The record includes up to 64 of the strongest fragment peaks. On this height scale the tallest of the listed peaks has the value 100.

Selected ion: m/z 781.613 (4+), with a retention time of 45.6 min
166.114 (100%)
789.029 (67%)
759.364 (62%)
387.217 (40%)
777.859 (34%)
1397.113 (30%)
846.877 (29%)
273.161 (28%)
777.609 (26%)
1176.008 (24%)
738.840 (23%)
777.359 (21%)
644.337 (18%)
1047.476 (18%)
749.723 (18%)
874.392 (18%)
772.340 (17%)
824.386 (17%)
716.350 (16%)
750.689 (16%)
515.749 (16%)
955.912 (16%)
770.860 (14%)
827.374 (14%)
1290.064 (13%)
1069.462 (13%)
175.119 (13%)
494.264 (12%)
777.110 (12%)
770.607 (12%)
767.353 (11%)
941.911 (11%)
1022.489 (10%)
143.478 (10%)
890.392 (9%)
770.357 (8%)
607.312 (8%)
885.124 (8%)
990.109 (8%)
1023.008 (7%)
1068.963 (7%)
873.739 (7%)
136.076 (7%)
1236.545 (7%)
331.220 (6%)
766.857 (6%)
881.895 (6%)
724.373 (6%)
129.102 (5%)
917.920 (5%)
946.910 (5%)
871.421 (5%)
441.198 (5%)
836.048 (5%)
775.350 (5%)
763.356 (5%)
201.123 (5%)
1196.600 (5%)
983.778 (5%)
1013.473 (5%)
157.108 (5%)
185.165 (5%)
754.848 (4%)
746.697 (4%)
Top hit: RALTSDDDRPYADTDSMPEVDLDVDRR
Confidence in the match: 99%
Chemical formula: C127H203N39O51S
Calculated mass: 3122.4211 Da
Share of listed intensity explained: 79%
Bonds covered: 14 of 26
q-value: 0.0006
Protein match: Chromosome condensation protein dpy-27 (dpy-27, P48996)
Protein's organism: Caenorhabditis elegans
Stretches of unproven order: R1-D6, P10-A12, T14-D15, P18-E19, V20-D21, L22-D23, V24-D25
Interpreted peaks: 175.12 is y1, 331.22 is y2, 166.11 is y2++, 273.16 is y4++, 387.22 is y6++, 494.26 is y8++, 607.31 is y10++, 716.35 is y12++, 824.39 is y14++, 881.90 is y15++, 1047.48 is y18++, 750.69 is y19+++, 789.03 is y20+++, 827.37 is y21+++, 644.34 is b6, 759.36 is b7, 874.39 is b8, 515.75 is b9++, 738.84 is b13++, 846.88 is b15++, 890.39 is b16++, 955.91 is b17++, 1068.96 is b19++, 1176.01 is b21++, 1290.06 is b23++, 1397.11 is b25++, 983.78 is b26+++, 157.11 is y1-H2O, 871.42 is y7-NH3, 1196.60 is y10-NH3, 1013.47 is b9-NH3, 946.91 is b17-H2O++, 777.11 is precursor-H2O++++, 777.36 is precursor-NH3++++, 441.20 is internal PEVD, 136.08 is Y immonium, 777.61 is precursor-NH3++++ iso1, 777.86 is precursor-NH3++++ iso2, 1069.46 is b19++ iso1

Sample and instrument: Sample: Caenorhabditis elegans. Digested with trypsin. MS instrument: Orbitrap Ascend.